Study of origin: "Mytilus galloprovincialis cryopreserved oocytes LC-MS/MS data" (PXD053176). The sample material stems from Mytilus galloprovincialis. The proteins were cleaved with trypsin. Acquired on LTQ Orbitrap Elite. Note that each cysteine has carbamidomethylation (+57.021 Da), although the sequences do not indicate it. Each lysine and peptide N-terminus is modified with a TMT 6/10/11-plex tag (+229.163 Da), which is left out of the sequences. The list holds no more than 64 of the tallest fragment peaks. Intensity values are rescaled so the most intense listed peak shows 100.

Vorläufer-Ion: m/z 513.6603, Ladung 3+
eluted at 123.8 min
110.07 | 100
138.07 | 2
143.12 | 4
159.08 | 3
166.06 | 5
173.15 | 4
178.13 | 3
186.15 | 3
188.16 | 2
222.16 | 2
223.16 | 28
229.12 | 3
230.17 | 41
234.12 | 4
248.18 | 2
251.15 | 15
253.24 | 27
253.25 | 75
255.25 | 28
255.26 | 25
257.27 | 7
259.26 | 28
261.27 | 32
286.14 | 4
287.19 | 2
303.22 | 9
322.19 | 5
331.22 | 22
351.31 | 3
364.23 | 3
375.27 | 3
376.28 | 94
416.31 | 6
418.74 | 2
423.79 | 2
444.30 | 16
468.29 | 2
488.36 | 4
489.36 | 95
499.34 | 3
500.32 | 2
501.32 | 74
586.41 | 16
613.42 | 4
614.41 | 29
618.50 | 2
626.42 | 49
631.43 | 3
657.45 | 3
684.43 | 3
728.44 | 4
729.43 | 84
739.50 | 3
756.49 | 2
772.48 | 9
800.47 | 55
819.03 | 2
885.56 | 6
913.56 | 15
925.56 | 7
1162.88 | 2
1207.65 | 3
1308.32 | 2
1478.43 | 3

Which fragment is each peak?
376.28 is y1, 489.36 is y2, 626.42 is y3, 739.50 is y4, 925.56 is y6, 331.22 is b1, 444.30 is b2, 501.32 is b3, 614.41 is b4, 729.43 is b5, 800.47 is b6, 913.56 is b7, 303.22 is a1, 416.31 is a2, 586.41 is a4, 772.48 is a6, 885.56 is a7, 223.16 is LH-CO internal, 229.12 is IN[Deamidated] internal, 251.15 is LH internal, 286.14 is GIN[Deamidated] internal, 322.19 is ALH internal, 364.23 is LHI internal, 110.07 is immonium H, 230.17 is cleaved tag

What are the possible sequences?
* TLGIN[Deamidated]ALHIK (0.99)

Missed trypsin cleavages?
The peptide contains none.

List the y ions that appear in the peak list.
y1, y2, y3, y4 and y6.

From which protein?
Small subunit ribosomal protein S14e (MGAL_10B035440, A0A8B6EGQ2), residues 95 to 104.